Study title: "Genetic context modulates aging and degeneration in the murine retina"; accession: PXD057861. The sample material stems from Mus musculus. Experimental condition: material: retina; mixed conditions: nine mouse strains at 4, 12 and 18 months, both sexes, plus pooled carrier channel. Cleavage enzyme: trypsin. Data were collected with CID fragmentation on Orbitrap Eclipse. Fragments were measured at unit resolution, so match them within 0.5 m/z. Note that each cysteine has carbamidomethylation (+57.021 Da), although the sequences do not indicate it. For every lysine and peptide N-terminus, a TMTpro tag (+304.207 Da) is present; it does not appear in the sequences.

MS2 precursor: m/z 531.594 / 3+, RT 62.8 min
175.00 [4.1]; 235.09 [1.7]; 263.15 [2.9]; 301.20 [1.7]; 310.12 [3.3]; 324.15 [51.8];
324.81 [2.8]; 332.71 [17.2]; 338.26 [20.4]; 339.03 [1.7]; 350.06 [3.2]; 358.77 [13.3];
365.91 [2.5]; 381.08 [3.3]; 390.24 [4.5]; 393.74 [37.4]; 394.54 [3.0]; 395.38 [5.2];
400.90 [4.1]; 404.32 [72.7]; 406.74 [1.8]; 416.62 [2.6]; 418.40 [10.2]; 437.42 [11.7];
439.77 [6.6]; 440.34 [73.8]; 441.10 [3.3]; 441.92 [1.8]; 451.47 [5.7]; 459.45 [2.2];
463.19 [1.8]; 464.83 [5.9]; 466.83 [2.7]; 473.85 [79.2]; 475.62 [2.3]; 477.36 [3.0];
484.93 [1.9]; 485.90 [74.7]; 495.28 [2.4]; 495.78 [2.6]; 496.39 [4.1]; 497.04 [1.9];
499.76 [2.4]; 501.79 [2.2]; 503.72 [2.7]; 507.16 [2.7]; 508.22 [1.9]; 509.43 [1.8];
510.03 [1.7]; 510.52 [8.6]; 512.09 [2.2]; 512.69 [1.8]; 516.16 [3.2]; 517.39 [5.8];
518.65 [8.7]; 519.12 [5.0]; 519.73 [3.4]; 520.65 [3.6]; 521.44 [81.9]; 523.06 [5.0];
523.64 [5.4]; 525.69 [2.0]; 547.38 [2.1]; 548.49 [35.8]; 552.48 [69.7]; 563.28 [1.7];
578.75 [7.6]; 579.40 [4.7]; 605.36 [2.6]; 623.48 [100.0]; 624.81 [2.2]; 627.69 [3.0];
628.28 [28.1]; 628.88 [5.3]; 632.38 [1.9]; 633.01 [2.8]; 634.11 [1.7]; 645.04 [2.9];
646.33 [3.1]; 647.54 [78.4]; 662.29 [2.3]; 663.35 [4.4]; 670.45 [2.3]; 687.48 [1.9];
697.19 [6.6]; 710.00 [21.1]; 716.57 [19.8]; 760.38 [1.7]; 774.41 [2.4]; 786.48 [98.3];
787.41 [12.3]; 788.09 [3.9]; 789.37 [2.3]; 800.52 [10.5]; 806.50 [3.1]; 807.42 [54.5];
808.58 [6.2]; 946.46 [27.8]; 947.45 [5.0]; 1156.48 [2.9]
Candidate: AGDVCYADVYR
Match probability: 99%
Calculated mass: 1591.7625 Da
Intensity explained: 68%
Bonds covered: 8 of 10
Protein's organism: Mus musculus
Observed mass: 1591.760 Da
Residues whose order the peaks leave open: A1-D3
Annotation: 338.26 is y2, 437.42 is y3, 552.48 is y4, 623.48 is y5, 786.48 is y6, 393.74 is y6²⁺, 946.46 is y7, 473.85 is y7²⁺, 548.49 is b3, 647.54 is b4, 807.42 is b5, 404.32 is b5²⁺, 485.90 is b6²⁺, 521.44 is b7²⁺, 628.28 is b9²⁺, 710.00 is b10²⁺, 787.41 is y6 iso1, 808.58 is b5 iso1, 947.45 is y7 iso1